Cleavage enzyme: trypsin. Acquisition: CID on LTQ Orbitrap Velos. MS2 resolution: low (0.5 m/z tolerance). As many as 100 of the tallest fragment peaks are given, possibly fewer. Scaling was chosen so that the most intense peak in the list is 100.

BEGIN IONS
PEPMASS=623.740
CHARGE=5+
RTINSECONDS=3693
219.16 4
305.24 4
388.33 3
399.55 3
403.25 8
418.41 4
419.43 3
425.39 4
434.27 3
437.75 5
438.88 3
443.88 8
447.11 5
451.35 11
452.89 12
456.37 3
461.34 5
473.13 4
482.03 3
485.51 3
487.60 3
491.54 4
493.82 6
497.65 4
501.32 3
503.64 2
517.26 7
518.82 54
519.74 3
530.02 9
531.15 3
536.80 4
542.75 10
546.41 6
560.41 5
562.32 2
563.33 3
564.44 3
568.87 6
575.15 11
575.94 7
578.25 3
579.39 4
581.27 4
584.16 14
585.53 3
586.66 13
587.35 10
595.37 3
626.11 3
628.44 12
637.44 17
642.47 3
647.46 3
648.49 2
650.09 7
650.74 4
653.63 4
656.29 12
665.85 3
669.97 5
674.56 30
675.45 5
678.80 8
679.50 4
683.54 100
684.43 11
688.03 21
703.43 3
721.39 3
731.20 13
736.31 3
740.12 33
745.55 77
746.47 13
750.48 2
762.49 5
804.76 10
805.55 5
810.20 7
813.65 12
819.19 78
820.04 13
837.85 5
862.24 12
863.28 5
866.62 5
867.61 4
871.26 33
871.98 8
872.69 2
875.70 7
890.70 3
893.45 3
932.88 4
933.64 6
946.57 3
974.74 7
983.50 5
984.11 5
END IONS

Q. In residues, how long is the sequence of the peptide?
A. Length: 21 residues.

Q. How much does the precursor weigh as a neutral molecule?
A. By the relation M = (m/z − 1.00728) × 5, M is 3113.664 Da.

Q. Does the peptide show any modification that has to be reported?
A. Yes, this peptide has an iTRAQ 8-plex tag on the N-terminus and an iTRAQ 8-plex tag on K16.

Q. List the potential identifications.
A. (+304.21)-LNEHFLNTTDFLDTIK(+304.21)SNLDR
Conf.: firm, 99%

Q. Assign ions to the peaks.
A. 403.25 y(3), 418.41 b(1), 517.26 y(4), 518.82 y(6)++, 530.02 b(6)++, 542.75 y(11)+++, 637.44 b(8)++, 683.54 y(9)++, 688.03 b(9)++, 740.12 y(10)++, 745.55 b(10)++, 813.65 y(11)++, 819.19 b(11)++, 871.26 y(12)++

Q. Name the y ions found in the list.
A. y3, y4, y6, y9, y10, y11 and y12.

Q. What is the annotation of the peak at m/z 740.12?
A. m/z 740.12 is y(10)++: the last 10 residues (LDTIKSNLDR), charge 2+.

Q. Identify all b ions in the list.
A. b1, b6, b8, b9, b10 and b11.